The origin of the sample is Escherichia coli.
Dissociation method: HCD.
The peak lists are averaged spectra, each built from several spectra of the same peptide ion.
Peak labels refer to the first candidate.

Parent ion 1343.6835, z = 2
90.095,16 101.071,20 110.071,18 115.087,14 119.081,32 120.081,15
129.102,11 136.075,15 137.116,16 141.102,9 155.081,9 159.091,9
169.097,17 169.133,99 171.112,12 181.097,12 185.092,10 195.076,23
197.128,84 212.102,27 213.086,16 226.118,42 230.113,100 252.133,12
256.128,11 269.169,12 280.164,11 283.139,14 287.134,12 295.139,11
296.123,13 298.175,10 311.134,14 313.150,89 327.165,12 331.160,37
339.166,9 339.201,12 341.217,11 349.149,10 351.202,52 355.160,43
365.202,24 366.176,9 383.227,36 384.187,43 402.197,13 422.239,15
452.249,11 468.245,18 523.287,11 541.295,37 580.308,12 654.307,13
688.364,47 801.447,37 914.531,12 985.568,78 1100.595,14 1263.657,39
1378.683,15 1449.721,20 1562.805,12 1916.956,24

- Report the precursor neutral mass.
  The calculation (m/z − 1.00728) × 2 returns 2685.352 Da.

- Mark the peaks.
  y3 +PTR(+10.01) at 383.227; y5 +GT at 541.295; y6 +F at 688.364; y7 +I at 801.447; y8 +I at 914.531; y9 +A at 985.568; y10 +D at 1100.595; y11 +Y at 1263.657; y12 +D at 1378.683; y13 +A at 1449.721; y14 +L at 1562.805; y17 +PQE at 1916.956; b2 +TQ at 230.113; b3 +T at 331.160; b4 +A at 402.197; y5-18 at 523.287; b2-18 at 212.102; b2-17 at 213.086; b3-18 at 313.150; b4-18 at 384.187; b6-18 at 580.308; internal-AP-28 at 141.102; internal-AP at 169.097; internal-PV-28 at 169.133; internal-VA at 171.112; internal-PV at 197.128; internal-PQ at 226.118; internal-GTP at 256.128; internal-TPQ at 327.165; internal-APVA at 339.201; internal-PQE at 355.160; internal-PQEL at 468.245; internal-PQELAD at 654.307; imm Q at 101.071; imm F at 120.081; imm Y at 136.075

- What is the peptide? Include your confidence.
  TQTAPVATPQELADYDAIIFGTPTR(+10.01) - 99%